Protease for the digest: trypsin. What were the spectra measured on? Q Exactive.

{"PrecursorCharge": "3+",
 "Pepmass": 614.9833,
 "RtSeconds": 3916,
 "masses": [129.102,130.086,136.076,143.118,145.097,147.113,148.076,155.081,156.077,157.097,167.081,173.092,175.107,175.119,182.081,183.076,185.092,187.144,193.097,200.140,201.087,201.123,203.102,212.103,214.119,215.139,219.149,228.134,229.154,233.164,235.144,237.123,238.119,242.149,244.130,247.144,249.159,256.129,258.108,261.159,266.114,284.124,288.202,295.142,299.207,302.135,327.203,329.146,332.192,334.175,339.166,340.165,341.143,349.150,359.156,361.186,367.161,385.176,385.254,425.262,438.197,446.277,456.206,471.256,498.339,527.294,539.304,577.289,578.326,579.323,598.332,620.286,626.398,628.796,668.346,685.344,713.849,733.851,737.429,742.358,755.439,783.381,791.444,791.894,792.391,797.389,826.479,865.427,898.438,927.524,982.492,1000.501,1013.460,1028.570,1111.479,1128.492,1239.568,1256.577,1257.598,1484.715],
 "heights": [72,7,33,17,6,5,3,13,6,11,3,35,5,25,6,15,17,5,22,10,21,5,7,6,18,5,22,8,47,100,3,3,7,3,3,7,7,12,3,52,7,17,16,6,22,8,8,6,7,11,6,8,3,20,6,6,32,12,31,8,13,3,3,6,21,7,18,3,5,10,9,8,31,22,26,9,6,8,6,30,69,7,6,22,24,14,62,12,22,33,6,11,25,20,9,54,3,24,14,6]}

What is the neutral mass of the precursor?
From (m/z − 1.00728) × 3 we get 1841.928 Da.

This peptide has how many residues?
The peptide is 16 residues long.

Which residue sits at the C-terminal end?
R = arginine.

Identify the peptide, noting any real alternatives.
IFVGGIKDDTEENHLR 99%

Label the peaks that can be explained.
175.119 y1, 214.119 internal-VGG, 228.134 internal-GGI, 233.164 a2, 261.159 b2, 288.202 y2, 299.207 internal-GIK, 327.203 internal-VGGI, 359.156 internal-KDD, 361.186 internal-FVGG, 425.262 y3, 539.304 y4, 577.289 y15+++, 620.286 y10-NH3++, 628.796 y10++, 668.346 y5, 685.344 y11++, 713.849 y12++, 733.851 y13-NH3++, 742.358 y13++, 783.381 y14-NH3++, 791.894 y14++, 792.391 y14++ 13C, 797.389 y6, 865.427 y15++, 898.438 y7, 1013.460 y8, 1128.492 y9, 1239.568 y10-NH3, 1256.577 y10